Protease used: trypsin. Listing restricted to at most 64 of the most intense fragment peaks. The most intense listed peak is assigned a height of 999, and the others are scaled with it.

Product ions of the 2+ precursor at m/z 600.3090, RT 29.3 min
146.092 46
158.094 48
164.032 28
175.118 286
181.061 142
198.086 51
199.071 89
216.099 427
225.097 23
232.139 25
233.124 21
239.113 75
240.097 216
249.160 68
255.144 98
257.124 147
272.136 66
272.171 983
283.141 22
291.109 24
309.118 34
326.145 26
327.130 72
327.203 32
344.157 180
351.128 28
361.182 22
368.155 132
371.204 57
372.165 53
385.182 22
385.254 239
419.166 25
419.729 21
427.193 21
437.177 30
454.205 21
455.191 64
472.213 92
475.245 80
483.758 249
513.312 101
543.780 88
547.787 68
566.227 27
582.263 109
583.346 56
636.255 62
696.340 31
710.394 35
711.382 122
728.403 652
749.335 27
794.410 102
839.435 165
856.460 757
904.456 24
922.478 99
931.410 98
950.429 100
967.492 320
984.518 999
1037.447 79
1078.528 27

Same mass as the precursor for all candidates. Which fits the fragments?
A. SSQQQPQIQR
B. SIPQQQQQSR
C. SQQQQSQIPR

SQQQQSQIPR, option C.

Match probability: 99%
Fragment assignments: 175.118 (y1); 272.171 (y2); 385.254 (y3); 513.312 (y4); 728.403 (y6); 856.460 (y7); 984.518 (y8); 216.099 (b2); 344.157 (b3); 472.213 (b4); 158.094 (y1-NH3); 255.144 (y2-NH3); 710.394 (y6-H2O); 711.382 (y6-NH3); 839.435 (y7-NH3); 419.729 (y7-H2O 2+); 967.492 (y8-NH3); 483.758 (y8-H2O 2+); 547.787 (y9-H2O 2+); 198.086 (b2-H2O); 199.071 (b2-NH3); 326.145 (b3-H2O); 327.130 (b3-NH3); 454.205 (b4-H2O); 455.191 (b4-NH3); 582.263 (b5-H2O); 257.124 (int QQ); 385.182 (int QQQ)